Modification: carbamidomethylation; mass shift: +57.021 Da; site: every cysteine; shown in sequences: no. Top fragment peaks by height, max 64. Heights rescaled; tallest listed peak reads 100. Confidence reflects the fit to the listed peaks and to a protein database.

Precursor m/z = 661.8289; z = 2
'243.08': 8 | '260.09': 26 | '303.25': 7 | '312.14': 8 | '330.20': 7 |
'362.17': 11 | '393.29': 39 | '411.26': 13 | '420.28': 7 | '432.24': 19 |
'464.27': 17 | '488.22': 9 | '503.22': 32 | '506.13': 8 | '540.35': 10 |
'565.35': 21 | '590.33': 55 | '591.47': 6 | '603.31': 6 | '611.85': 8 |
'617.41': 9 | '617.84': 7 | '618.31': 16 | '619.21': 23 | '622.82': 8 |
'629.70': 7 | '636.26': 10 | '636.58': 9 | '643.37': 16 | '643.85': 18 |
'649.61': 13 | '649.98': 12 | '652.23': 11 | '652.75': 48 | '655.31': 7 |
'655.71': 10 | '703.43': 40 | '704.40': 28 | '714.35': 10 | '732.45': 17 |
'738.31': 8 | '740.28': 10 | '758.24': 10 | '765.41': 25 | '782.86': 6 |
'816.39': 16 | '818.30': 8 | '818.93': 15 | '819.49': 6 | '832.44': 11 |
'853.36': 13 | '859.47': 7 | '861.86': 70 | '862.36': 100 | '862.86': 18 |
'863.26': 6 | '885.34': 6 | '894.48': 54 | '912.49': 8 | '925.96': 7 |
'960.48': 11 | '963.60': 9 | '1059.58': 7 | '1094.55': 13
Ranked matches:
  EVTVEEATAFAR - 99%
Modifications: none
Calculated monoisotopic mass: 1321.6514 Da
Explained intensity: 30%
Bond coverage: 8 of 11
From protein: Uncharacterized protein (AB1Y20_018665, A0AB34JQK9)
Position in protein: 132-143
Taxon: Prymnesium parvum
Measured neutral mass: 1321.643 Da
Order taken from the database: E1-V2, F10-R12
Fragment assignments: y8 = 894.48; p-H2O^2 = 652.75; y3 = 393.29; y7 = 765.41; y5 = 565.35; y4 = 464.27; y6-H2O = 618.31; y10 = 1094.55; b4-H2O = 411.26; y6 = 636.26; b7 = 758.24; b5-H2O = 540.35; b7-H2O = 740.28; b9-H2O = 912.49; b3-H2O = 312.14; b10-H2O = 1059.58; b3 = 330.20; b8 = 859.47

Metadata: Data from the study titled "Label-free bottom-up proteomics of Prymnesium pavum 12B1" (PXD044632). Sample from Prymnesium parvum. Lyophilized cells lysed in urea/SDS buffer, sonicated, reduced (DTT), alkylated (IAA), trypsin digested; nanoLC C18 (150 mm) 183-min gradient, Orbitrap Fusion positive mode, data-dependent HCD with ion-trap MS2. Sample details: strain: 12B1; material: lyophilized cell pellet; extract: tryptic peptides (urea/SDS lysate). Proteins were proteolysed with trypsin. MS/MS on Orbitrap Fusion, fragmentation by CID. Expect fragment mass errors of up to 0.5 m/z.